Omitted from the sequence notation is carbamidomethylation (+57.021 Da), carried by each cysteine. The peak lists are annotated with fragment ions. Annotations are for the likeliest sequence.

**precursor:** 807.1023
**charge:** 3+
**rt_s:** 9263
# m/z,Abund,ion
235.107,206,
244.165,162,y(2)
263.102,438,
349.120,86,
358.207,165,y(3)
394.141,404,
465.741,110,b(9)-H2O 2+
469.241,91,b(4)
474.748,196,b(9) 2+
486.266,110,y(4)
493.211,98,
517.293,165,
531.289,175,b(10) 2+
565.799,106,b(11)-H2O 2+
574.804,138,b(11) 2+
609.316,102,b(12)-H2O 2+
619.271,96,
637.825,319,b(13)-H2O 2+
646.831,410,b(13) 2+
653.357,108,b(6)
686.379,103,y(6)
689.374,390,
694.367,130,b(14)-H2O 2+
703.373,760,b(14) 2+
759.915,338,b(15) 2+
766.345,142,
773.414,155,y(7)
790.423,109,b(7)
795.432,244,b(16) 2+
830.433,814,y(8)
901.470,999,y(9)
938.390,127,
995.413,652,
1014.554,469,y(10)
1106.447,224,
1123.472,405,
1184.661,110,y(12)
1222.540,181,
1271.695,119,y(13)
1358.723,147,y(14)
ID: KPQDLAHTGISSGLIAGSSIQNPK 0.99
PTMs: none
Elemental formula: C104H175N31O35
Error: -0.7 ppm
Explained intensity: 65%
From protein: Ubinuclein-2 (UBN2, Q6ZU65)
Position in protein: 843-866

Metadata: Taxonomy: Homo sapiens. Digestion enzyme: trypsin. Peptides were fragmented with HCD.